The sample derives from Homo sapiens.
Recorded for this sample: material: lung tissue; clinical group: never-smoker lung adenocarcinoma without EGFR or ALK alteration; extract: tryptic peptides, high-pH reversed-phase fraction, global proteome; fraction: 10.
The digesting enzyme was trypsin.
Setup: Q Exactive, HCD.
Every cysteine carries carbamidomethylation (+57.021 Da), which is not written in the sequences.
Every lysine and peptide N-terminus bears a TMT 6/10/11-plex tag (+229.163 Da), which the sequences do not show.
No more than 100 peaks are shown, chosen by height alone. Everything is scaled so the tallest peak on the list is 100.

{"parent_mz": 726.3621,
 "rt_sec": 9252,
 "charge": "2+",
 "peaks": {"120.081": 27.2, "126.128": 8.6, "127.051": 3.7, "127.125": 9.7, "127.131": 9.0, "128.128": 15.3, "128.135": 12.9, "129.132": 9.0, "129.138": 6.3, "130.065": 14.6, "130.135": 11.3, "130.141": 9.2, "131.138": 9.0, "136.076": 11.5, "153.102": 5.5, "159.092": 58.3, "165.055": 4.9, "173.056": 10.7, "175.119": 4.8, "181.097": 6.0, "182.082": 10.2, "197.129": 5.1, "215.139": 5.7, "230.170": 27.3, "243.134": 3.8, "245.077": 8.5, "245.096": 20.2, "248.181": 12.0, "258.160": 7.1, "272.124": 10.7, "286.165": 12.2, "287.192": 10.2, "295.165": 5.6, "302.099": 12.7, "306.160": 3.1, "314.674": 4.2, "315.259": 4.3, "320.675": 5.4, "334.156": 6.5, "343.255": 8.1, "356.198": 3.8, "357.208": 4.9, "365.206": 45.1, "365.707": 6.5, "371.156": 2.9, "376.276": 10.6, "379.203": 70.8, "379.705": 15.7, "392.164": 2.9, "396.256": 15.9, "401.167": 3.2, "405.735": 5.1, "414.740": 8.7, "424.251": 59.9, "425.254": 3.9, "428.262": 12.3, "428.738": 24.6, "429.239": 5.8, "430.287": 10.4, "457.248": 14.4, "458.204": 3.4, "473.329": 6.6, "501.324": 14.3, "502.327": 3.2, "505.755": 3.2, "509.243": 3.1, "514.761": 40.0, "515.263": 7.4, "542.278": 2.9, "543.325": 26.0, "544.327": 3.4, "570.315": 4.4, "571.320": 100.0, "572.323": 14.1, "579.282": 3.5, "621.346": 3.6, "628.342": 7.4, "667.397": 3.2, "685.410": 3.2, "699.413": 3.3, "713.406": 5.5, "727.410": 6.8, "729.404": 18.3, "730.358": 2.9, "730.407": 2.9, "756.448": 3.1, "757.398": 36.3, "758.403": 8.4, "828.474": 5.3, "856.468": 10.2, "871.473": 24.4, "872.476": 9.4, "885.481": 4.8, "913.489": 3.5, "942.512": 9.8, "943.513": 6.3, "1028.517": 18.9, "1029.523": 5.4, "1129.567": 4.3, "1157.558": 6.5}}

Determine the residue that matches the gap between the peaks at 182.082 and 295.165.
Observed 113.083, residue mass 113.084, matched to leucine or isoleucine (L/I).

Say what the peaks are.
y1 at 182.08, y2 at 295.17, b1 at 287.19, b2 at 424.25, b3 at 571.32, b4 at 757.40, b5 at 856.47, b5²⁺ at 428.74, b6 at 913.49, b6²⁺ at 457.25, b7 at 1028.52, b7²⁺ at 514.76, b8 at 1157.56, b8²⁺ at 579.28, b7-H2O²⁺ at 505.76, a2 at 396.26, a3 at 543.33, a4 at 729.40, a5 at 828.47, a8 at 1129.57, int. GD at 173.06, int. EL-CO at 215.14, int. EL at 243.13, int. DE at 245.08, int. VGD at 272.12, int. GDE at 302.10, int. FW-CO at 306.16, int. FW at 334.16, int. VGDE at 401.17, int. WVGD at 458.20, imm(F) at 120.08, imm(Y) at 136.08, imm(W) at 159.09, tag ion at 230.17, reporter at 126.13, reporter at 127.13, reporter at 127.13, reporter at 128.13, reporter at 128.14, reporter at 129.13, reporter at 129.14, reporter at 130.14, reporter at 130.14, reporter at 131.14, b2 M+1 at 425.25, b5²⁺ M+1 at 429.24, b7²⁺ M+1 at 515.26, a3 M+1 at 544.33, b3 M+1 at 572.32, a4 M+1 at 730.41, b4 M+1 at 758.40, b7 M+1 at 1029.52

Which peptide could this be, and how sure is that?
GHFWVGDELY
Posterior probability: 0.99

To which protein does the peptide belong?
PDZ and LIM domain protein 2 (PDLIM2, Q96JY6), residues 324 to 333.